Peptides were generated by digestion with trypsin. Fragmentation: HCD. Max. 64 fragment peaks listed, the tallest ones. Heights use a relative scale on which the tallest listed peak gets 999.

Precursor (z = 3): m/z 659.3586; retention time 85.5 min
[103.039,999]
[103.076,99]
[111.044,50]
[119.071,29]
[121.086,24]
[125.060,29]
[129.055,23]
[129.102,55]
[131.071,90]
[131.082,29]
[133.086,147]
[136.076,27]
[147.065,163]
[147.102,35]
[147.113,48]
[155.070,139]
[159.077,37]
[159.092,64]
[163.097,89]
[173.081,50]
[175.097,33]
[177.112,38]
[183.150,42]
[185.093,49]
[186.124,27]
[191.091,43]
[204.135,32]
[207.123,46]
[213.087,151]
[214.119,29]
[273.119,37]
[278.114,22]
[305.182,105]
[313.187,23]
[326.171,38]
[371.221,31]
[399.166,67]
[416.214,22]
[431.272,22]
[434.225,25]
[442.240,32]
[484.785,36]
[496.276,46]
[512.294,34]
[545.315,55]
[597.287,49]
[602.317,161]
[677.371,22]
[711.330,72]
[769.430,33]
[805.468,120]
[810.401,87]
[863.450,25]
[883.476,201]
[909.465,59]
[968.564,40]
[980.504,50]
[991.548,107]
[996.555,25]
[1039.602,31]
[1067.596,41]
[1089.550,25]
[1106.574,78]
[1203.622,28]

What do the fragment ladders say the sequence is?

Precursor record: m/z 659.3586 | charge 3+ | neutral mass 1975.054 Da.

Reading from the C-terminal end, the y series starts at water plus a proton (19.018):
y1 147.113: +128.095 = K
y2 204.135: +57.022 = G
y3 305.182: +101.047 = T
y4 434.225: +129.043 = E
y5 597.287: +163.062 = Y
y6 711.330: +114.043 = N
y7 810.401: +99.071 = V
y8 909.465: +99.064 = V
y9 980.504: +71.039 = A
From the end of the y ladder to the whole peptide (MH+): 995.56 = a stretch of undetermined residues

From the N-terminus, the b series, with one proton (1.007) as its origin:
b2 159.077: +158.070 = possibly A + S, or G + T (order not shown)
b3 273.119: +114.042 = N
b 769.430: +496.311 = a stretch of undetermined residues
b 883.476: +114.046 = N
b 996.555: +113.079 = L/I
b 1067.596: +71.041 = A

What the steps support is [158.070]N[496.311]NLAVVNYETGK; they leave the rest open. L stands for leucine or isoleucine, which have the same mass.

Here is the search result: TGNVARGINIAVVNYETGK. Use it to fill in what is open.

Gap 158.070 -> TG (158.069)
Gap 496.311 -> VARGI (496.312)
The peptide's calculated mass is 1975.049 Da.

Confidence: 99%
Labelled peaks: 129.102 (y1-H2O+); 131.082 (a2+); 136.076 (imm. Y); 147.113 (y1+); 159.077 (b2+); 186.124 (y2-H2O+); 204.135 (y2+); 273.119 (b3+); 305.182 (y3+); 313.187 (int VVN); 416.214 (y4-H2O+); 434.225 (y4+); 442.240 (b9++); 597.287 (y5+); 711.330 (y6+); 769.430 (b8+); 810.401 (y7+); 883.476 (b9+); 909.465 (y8+); 968.564 (a10+); 980.504 (y9+); 996.555 (b10+); 1039.602 (a11+); 1067.596 (b11+)